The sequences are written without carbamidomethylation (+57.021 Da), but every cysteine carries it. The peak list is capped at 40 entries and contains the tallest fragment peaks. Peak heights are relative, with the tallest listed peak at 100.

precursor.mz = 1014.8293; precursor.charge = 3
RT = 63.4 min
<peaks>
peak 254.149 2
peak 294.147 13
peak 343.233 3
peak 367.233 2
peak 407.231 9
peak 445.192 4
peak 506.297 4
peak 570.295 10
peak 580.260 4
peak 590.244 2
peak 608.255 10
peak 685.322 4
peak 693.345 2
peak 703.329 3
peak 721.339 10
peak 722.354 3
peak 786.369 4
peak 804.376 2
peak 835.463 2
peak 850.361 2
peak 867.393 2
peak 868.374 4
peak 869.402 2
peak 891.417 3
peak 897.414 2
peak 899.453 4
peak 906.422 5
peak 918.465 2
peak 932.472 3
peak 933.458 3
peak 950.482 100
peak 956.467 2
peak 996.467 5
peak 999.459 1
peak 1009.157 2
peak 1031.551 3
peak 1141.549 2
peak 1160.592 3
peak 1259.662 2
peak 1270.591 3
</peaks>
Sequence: (+26.02)-AGVLADDHLIEVNGENVENASHEEVVEK [30%]
Measured neutral mass: 3041.466 Da
Identified fragments: b10 1031.551; y11 1270.591; b11 1160.592; precursor-NH3(3+) 1009.157; b3 254.149; b12 1259.662; b9 918.465; y8 956.467; y10 1141.549; b4 367.233

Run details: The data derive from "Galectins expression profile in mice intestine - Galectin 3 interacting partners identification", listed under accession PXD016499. Species of origin: Mus musculus. Sample conditions: strain: C57BL/6; material: jejunum enterocytes. The protease used was trypsin. Fragment ions were generated by HCD.